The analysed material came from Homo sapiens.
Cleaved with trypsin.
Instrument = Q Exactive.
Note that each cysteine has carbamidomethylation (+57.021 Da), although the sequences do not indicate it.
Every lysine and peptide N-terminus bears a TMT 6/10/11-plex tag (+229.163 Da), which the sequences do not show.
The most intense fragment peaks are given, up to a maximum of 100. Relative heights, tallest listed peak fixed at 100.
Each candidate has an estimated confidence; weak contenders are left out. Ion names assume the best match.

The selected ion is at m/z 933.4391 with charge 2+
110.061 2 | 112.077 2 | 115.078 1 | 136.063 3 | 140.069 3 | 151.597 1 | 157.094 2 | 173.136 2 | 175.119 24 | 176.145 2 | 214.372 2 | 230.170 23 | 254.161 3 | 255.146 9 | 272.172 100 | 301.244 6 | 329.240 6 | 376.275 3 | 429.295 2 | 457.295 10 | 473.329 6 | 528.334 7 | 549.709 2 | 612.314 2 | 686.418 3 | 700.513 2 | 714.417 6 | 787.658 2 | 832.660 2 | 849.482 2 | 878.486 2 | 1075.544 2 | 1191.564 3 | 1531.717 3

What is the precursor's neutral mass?
1864.864 Da, the result of (m/z minus 1.00728) times 2.

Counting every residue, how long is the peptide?
Number of residues: 14.

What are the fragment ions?
y2 = 272.17, y1 = 175.12, cleaved tag = 230.17, b2 = 457.30, y2-NH3 = 255.15, b3 = 528.33, a1 = 301.24, b1 = 329.24, b4 = 714.42, a4 = 686.42, y2-H2O = 254.16, y6 = 612.31, b7-CH4SO = 1075.54

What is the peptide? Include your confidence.
1) VQAWYM(ox)DDAPGDPR (firm)

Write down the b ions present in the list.
b1, b2, b3 and b4.

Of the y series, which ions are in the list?
y1, y2 and y6.